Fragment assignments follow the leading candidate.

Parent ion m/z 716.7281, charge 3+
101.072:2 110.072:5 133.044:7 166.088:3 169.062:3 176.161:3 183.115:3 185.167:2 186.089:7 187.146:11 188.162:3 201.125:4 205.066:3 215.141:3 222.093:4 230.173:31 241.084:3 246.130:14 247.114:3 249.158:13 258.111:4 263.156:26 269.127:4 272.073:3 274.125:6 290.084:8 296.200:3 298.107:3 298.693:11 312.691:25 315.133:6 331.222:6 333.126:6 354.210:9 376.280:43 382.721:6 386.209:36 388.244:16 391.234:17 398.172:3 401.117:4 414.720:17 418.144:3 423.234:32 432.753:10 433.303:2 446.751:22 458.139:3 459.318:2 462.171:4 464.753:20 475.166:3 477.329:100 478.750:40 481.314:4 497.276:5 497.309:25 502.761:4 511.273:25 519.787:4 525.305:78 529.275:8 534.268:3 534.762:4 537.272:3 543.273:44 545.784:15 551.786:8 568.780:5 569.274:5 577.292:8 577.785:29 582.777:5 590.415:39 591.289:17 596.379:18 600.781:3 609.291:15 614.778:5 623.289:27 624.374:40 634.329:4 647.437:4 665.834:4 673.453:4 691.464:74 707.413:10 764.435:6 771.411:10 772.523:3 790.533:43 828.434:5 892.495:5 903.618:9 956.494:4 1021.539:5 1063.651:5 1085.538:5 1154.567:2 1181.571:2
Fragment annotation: y1 (376.280); y2 (477.329); y3 (590.415); y4 (691.464); y5 (790.533); y6 (903.618); y7 (1063.651); b1 (331.222); b2 (388.244); b3 (525.305); b3²⁺ (263.156); b4 (624.374); b4²⁺ (312.691); b5 (771.411); b5²⁺ (386.209); b6 (828.434); b6²⁺ (414.720); b7 (956.494); b7²⁺ (478.750); b8 (1085.538); b8²⁺ (543.273); b9²⁺ (623.289); y2-H2O (459.318); y4-H2O (673.453); y5-H2O (772.523); b5-CH4SO (707.413); b6-CH4SO (764.435); b7-CH4SO (892.495); b8-CH4SO (1021.539); b8-H2O²⁺ (534.268); b8-NH3²⁺ (534.762); b9-CH4SO (1181.571); b9-NH3²⁺ (614.778); a3 (497.309); a4 (596.379); internal-VT-H2O (183.115); internal-GQ (186.089); internal-TI-CO (187.146); internal-VT (201.125); internal-M[Oxidation]G (205.066); internal-TI (215.141); internal-C[Carbamidomethyl]I-CO (246.130); internal-VM[Oxidation] (247.114); internal-QE (258.111); internal-EC[Carbamidomethyl]-H2O (272.073); internal-C[Carbamidomethyl]I (274.125); internal-EC[Carbamidomethyl] (290.084); internal-GQE (315.133); internal-M[Oxidation]GQ (333.126); internal-QEC[Carbamidomethyl] (418.144); internal-M[Oxidation]GQE (462.171); internal-GQEC[Carbamidomethyl] (475.166); imm. Q (101.072); imm. H (110.072); imm. C(cam) (133.044); tag ion (230.173)
ID: [TMT6plex]-TGHVM[Oxidation]GQEC[Carbamidomethyl]IVTITK[TMT6plex] (prob. 99%)
Molecular formula: C86[13C]8H160N22[15N]2O28S2
Calculated monoisotopic mass: 2147.1484 Da
Mass error: +6.5 ppm
Intensity explained: 72%
Backbone bonds with an ion: 14 of 14
From protein: Formate dehydrogenase (Dhaf_1509, B8FP36)
Observed mass: 2147.162 Da

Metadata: Taxonomy: Desulfitobacterium hafniense DCB-2. Conditions of this sample: strain: DCB-2; material: cells; extract: OFF-Gel peptide fraction; fraction: 09. The enzyme used for digestion was trypsin. Tandem mass spectra were obtained on Orbitrap Fusion Lumos by means of HCD fragmentation.